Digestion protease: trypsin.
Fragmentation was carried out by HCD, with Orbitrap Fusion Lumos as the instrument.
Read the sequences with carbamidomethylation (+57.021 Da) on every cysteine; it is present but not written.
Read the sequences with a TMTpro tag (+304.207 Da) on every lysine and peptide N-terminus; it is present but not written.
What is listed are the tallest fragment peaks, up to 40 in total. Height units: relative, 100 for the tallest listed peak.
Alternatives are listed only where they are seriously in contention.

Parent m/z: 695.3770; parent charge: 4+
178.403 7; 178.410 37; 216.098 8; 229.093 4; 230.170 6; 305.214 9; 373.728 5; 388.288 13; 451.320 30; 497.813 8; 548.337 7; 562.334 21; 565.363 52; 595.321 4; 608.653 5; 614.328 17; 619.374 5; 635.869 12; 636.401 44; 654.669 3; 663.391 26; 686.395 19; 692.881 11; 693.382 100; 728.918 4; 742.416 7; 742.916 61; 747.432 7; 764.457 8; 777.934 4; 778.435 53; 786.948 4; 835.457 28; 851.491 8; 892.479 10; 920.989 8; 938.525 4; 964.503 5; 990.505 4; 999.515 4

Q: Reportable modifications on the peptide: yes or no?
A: No, there is none to report.

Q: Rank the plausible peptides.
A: KQEEFDVANNGSSQANK (prob. 0.99)

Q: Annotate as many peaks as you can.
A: 216.098 = int. SQ, 229.093 = int. NN, 305.214 = cleaved tag, 451.320 = y1, 497.813 = b3²⁺, 548.337 = y2-NH3, 562.334 = b4²⁺, 565.363 = y2, 619.374 = y3-NH3, 635.869 = b5²⁺, 636.401 = y3, 693.382 = b6²⁺, 742.916 = b7²⁺, 747.432 = y4-NH3, 764.457 = y4, 778.435 = b8²⁺, 835.457 = b9²⁺, 851.491 = y5, 892.479 = b10²⁺, 920.989 = b11²⁺, 938.525 = y6, 964.503 = b12²⁺, 999.515 = b13-NH3²⁺